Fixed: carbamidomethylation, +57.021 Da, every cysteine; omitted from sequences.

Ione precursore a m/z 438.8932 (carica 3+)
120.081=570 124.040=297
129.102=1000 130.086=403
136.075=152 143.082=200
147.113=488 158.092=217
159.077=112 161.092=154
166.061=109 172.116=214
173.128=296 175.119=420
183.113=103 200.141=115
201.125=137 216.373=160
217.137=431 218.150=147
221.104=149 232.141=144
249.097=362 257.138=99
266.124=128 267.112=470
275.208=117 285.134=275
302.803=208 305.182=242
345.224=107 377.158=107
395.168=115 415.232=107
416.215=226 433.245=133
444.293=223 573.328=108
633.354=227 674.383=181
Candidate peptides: {"STEHQVSLQSAK": "90%"}
Modifications: none | Mass error: +0.2 ppm | Share of listed intensity explained: 37% | Bonds covered: 4 of 11 | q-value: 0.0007 | Source protein: D-alanine--D-alanine ligase (ddl, B4ETX3) | Location: 14-25 | Measured neutral mass: 1313.658 Da
Ions assigned:
120.081=570[unknown] 124.040=297[unknown]
129.102=1000[y1-H2O] 130.086=403[y1-NH3]
136.075=152[unknown] 143.082=200[unknown]
147.113=488[y1] 158.092=217[unknown]
159.077=112[unknown] 161.092=154[a2]
166.061=109[unknown] 172.116=214[unknown]
173.128=296[unknown] 175.119=420[unknown]
183.113=103[unknown] 200.141=115[y2-H2O]
201.125=137[y2-NH3] 216.373=160[unknown]
217.137=431[unknown] 218.150=147[y2]
221.104=149[unknown] 232.141=144[unknown]
249.097=362[unknown] 257.138=99[unknown]
266.124=128[unknown] 267.112=470[unknown]
275.208=117[unknown] 285.134=275[unknown]
302.803=208[unknown] 305.182=242[y3]
345.224=107[unknown] 377.158=107[EHQ-H2O internal]
395.168=115[EHQ internal] 415.232=107[y4-H2O]
416.215=226[y4-NH3] 433.245=133[unknown]
444.293=223[unknown] 573.328=108[unknown]
633.354=227[y6] 674.383=181[unknown]

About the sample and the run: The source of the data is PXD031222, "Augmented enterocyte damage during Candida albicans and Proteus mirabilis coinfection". Species in the dataset: Candida albicans and Proteus mirabilis HI4320. Sample conditions: strain: HI4320; medium: KBM cell culture medium; treatment: none (unconditioned medium); time: 5 h. Protein digestion was performed with trypsin. The mass spectrometer was Q Exactive HF.